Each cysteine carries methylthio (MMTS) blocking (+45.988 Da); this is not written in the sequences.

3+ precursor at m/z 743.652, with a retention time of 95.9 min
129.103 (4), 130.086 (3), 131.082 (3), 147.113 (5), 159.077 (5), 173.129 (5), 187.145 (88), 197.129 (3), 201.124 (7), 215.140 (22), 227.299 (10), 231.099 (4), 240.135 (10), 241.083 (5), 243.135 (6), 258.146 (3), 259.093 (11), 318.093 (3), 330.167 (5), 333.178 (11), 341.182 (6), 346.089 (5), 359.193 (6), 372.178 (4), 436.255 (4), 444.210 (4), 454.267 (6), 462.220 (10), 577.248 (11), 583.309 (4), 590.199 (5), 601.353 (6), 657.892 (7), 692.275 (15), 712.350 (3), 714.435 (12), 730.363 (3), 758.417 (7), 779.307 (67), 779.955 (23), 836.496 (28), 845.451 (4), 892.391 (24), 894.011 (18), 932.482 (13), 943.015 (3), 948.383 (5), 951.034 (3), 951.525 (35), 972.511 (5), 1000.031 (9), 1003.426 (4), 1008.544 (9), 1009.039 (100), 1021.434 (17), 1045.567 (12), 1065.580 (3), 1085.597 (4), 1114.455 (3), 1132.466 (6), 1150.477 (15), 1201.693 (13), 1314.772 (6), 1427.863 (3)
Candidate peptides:
  GTVTLEECSIEEISDDEGEK, very strong, 99%
Modified residues: only the fixed ones; Elemental formula: C89H145N21O41S2; Neutral mass: 2227.934 Da; Order taken from the database: G1-T2, L5-E7, C8-I10, G18-E19
Assignments: {"y7": 779.307, "y8": 892.391, "y9": 1021.434, "y6": 692.275, "y10": 1150.477, "y5": 577.248, "y3": 333.178, "y4": 462.220, "b3-H2O": 240.135, "b4": 359.193, "b5-H2O": 454.267, "y10-H2O": 1132.466, "b4-H2O": 341.182, "int. SIE": 330.167, "b2": 159.077, "y1": 147.113, "b9-H2O": 948.383, "y9-H2O": 1003.426, "b6-H2O": 583.309, "int. LEE": 372.178, "y1-H2O": 129.103, "y4-H2O": 444.210, "b3": 258.146, "b7": 730.363, "int. SDD": 318.093, "y1-NH3": 130.086, "b7-H2O": 712.350, "a2": 131.082}

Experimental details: Origin (species): Arabidopsis thaliana. Experimental condition: strain: Col-0; material: seedlings, 7-day-old; extract: streptavidin pull-down of biotinylated proteins, on-bead trypsin digest. For digestion, trypsin was used. The fragmentation method was HCD, and the measurements were made on Orbitrap Exploris 480.